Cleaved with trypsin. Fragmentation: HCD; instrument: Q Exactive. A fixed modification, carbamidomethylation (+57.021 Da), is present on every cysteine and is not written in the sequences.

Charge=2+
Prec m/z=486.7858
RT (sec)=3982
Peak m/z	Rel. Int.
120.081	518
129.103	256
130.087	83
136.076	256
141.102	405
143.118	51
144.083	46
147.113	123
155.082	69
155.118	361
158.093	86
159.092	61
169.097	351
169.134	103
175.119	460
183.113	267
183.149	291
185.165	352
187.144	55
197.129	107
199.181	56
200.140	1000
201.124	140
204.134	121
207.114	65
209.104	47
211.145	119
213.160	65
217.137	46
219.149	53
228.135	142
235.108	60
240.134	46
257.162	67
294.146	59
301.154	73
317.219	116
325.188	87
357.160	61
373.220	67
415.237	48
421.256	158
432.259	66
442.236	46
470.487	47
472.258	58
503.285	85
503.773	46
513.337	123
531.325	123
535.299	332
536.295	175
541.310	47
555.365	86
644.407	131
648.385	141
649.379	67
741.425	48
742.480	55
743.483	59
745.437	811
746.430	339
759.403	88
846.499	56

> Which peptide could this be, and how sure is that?
NIPINFVR - probable, 95%

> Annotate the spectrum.
120.08 is Imm-F, 158.09 is y1-NH3+, 175.12 is y1+, 200.14 is a2+, 228.14 is b2+, 257.16 is y2-NH3+, 325.19 is b3+, 373.22 is y6++, 421.26 is y3+, 472.26 is internal PINF, 535.30 is y4+, 648.39 is y5+, 745.44 is y6+

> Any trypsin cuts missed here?
No.

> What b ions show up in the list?
b2 and b3.

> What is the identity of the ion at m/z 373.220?
For m/z 373.220, the assignment is y6++: the last 6 residues (PINFVR), charge 2+.

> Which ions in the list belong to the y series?
y1, y3, y4, y5 and y6.